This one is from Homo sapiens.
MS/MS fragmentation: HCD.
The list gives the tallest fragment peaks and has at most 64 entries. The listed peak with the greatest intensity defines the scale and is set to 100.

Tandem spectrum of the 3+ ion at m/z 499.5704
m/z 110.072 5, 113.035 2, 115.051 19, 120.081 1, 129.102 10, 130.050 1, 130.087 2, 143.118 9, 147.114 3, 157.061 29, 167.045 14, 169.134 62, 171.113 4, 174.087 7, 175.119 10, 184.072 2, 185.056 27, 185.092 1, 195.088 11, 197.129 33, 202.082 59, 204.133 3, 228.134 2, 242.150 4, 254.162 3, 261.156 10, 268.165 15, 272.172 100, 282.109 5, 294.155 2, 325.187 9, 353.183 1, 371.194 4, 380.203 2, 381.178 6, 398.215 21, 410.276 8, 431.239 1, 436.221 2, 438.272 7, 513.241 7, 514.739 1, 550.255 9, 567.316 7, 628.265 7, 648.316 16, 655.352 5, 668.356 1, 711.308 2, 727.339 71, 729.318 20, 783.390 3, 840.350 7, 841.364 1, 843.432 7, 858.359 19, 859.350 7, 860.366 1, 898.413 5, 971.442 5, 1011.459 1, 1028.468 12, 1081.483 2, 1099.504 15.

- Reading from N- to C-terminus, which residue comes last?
  That is lysine (K).

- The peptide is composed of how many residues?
  The peptide is 15 residues long.

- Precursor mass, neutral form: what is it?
  The neutral mass is 1495.689 Da, from (m/z − 1.00728) × 3.

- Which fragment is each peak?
  110.072 is imm. H, 129.102 is y1-H2O, 130.087 is y1-NH3, 147.114 is y1, 174.087 is a2, 184.072 is b2-H2O, 185.056 is b2-NH3, 202.082 is b2, 204.133 is y2, 228.134 is VAG internal, 242.150 is AGL internal, 261.156 is y3, 268.165 is PVA internal, 282.109 is b3-NH3, 325.187 is PVAG internal, 371.194 is AGLE internal, 380.203 is y4-H2O, 381.178 is b4-NH3, 398.215 is y4, 438.272 is PVAGL internal, 513.241 is y5, 514.739 is y10++, 550.255 is y11++, 567.316 is PVAGLE internal, 628.265 is y6, 648.316 is y13++, 711.308 is y7-H2O, 729.318 is y7, 840.350 is y8-H2O, 858.359 is y8, 971.442 is y9, 1028.468 is y10, 1081.483 is b11-H2O

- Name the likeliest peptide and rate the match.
  SNPVAGLETDDHGGK - 0.99

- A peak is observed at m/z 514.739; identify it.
  m/z 514.739 is y10++: the last 10 residues (GLETDDHGGK), charge 2+.

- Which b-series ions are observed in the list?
  b2.

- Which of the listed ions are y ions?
  y1, y2, y3, y4, y5, y6, y7, y8, y9, y10, y11 and y13.

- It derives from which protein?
  Membrane protein FAM174A (FAM174A, Q8TBP5), residues 85 to 99.